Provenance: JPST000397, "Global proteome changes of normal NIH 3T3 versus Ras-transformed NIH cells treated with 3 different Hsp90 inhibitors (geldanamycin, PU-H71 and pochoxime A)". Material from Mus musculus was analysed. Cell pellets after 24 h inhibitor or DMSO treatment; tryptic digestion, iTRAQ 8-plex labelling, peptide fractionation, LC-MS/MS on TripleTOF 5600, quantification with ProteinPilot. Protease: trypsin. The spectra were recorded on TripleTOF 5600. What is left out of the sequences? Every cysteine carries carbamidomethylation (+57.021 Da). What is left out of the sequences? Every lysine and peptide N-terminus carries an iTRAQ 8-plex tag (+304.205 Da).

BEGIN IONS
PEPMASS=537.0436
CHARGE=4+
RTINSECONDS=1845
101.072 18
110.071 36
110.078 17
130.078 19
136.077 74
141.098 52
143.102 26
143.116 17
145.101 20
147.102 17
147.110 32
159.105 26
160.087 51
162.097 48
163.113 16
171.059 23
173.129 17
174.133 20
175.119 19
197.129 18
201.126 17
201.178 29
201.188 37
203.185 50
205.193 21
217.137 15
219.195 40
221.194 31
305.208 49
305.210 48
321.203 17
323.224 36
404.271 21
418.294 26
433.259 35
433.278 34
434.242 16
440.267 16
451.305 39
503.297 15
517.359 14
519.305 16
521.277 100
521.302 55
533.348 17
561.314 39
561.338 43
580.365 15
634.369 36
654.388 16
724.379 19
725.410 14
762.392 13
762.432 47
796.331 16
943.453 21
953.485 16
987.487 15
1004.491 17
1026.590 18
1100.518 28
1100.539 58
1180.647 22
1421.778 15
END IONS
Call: QQYLQSIEDREK (fairly confident, 90%)
Chemical formula: C79[13C]14H153N25[15N]2O30
Monoisotopic mass: 2144.1687 Da
Mass error: -10.9 ppm
Share of listed intensity explained: 13%
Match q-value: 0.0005
Source protein: Succinate dehydrogenase [ubiquinone] iron-sulfur subunit, mitochondrial (Sdhb, Q9CQA3)
Protein positions: 170-181
Protein's organism: Mus musculus
Precursor neutral mass: 2144.145 Da
Order not fixed by the main ion series: L4-Q5, S6-R10, E11-K12
Fragment ions:
mz,ion
101.072,imm. Q
136.077,imm. Y
433.278,b1
561.338,b2
580.365,y2
724.379,b3
1180.647,y7
1421.778,y9